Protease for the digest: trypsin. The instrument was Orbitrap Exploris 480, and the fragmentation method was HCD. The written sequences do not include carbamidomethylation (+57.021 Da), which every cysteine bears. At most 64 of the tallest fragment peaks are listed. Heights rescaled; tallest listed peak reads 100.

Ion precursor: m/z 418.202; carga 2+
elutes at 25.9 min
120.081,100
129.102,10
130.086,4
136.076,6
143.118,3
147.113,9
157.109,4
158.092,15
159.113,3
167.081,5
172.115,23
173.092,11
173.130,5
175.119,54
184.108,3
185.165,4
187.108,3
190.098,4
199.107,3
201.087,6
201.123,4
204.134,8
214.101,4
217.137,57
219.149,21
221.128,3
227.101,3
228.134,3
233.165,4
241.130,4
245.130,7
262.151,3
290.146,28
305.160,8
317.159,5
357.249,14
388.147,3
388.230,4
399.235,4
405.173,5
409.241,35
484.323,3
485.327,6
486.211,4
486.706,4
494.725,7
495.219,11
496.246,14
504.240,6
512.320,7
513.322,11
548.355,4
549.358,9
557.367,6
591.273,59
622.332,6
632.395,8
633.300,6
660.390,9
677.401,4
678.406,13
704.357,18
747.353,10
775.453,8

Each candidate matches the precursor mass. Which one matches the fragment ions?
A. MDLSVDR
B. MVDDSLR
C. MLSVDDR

Answer: C
Totals of matched b and y ions: 3 for A, 2 for B and 7 for C.

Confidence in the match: confident
Marked peaks:
157.109 → y1-H2O
158.092 → y1-NH3
175.119 → y1
217.137 → a2
245.130 → b2
290.146 → y2
388.147 → y3-NH3
405.173 → y3
504.240 → y4
591.273 → y5
704.357 → y6